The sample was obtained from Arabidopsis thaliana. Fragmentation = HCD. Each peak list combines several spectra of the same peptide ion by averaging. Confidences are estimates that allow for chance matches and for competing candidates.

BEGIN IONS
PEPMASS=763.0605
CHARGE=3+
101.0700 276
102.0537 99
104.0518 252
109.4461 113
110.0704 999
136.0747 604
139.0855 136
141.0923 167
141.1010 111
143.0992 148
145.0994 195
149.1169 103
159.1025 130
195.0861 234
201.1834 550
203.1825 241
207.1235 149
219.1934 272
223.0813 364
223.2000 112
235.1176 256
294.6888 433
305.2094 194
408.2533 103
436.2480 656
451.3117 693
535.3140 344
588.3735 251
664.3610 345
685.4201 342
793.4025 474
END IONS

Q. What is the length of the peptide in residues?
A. It has 14 residues.

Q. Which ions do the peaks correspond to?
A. {"451.31": "y1", "588.37": "y2", "294.69": "y2++", "685.42": "y3", "436.25": "b1", "535.31": "b2", "664.36": "b3", "793.40": "b4", "408.25": "a1", "207.12": "internal-PH-CO", "235.12": "internal-PH", "101.07": "imm. Q", "102.05": "imm. E", "104.05": "imm. M", "110.07": "imm. H", "136.07": "imm. Y", "305.21": "cleaved tag"}

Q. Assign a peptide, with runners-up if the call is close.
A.
- (+304.21)-MVEEYTGMQTQPHK(+304.21) [99%]

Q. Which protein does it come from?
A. 2-isopropylmalate synthase 1, chloroplastic (IPMS1, Q9LPR4), residues 367 to 380; the same sequence is also encoded elsewhere (other genes: 1).

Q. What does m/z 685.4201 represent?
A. For m/z 685.4201, the assignment is y3: the last 3 residues (PHK), charge 1+.

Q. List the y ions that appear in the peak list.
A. y1, y2 and y3.

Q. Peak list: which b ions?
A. b1, b2, b3 and b4.